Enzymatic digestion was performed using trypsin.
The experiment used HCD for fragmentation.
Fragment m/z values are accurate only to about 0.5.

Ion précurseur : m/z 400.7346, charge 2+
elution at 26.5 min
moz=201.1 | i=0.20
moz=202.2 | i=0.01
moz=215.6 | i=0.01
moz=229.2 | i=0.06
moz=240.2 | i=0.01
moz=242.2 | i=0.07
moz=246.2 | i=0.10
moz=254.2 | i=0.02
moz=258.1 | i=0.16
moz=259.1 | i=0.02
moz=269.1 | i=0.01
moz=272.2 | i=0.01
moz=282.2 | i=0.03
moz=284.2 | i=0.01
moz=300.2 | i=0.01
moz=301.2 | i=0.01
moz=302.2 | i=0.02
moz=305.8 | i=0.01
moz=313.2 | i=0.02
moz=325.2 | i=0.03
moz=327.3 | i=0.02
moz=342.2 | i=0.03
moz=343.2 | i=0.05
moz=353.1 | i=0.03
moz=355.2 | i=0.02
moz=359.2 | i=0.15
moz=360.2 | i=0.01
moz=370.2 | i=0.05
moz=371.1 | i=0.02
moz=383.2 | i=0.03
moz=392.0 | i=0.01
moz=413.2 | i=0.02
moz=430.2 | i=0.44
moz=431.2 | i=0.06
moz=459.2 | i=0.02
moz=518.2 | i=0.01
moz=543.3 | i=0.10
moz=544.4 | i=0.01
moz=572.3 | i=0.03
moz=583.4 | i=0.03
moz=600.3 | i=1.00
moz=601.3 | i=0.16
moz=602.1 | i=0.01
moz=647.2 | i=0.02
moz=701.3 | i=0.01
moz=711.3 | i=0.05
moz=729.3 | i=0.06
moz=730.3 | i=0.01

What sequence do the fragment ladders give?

The precursor at m/z 400.7346, charge 2+, has a neutral mass of 799.455 Da.

y ladder, starting at 19.018 for water plus a proton, read from the C-terminus:
y2 246.2: +227.2 = possibly A + R, or K/Q + V, or L/I + N
y3 359.2: +113.0 = L/I
y4 430.2: +71.0 = A
y5 543.3: +113.1 = L/I
y6 600.3: +57.0 = G
y7 729.3: +129.0 = E
Interval from the last y ion to the full peptide (MH+): 71.2 = A

b series from the N-terminal end, starting value H+ (1.007):
b2 201.1: +200.1 = possibly A + E, or L/I + S, or T + V
b3 258.1: +57.0 = G

Result: AEGLAL<227.2>, incomplete where a mass is shown. L is written for L/I.

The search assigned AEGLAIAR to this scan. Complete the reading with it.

Gap 227.2 -> AR (227.138)
The peptide's calculated mass is 799.455 Da.

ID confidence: 0.99
Interpreted peaks: y2 at 246.2 | y3 at 359.2 | y4 at 430.2 | y5 at 543.3 | y6 at 600.3 | y7 at 729.3 | b2 at 201.1 | b3 at 258.1 | y2-17 at 229.2 | y3-17 at 342.2 | y6-17 at 583.4 | y7-18 at 711.3 | b4-18 at 353.1 | a4 at 343.2 | y3 isotope at 360.2 | y4 isotope at 431.2 | y5 isotope at 544.4 | y6 isotope at 601.3 | y7 isotope at 730.3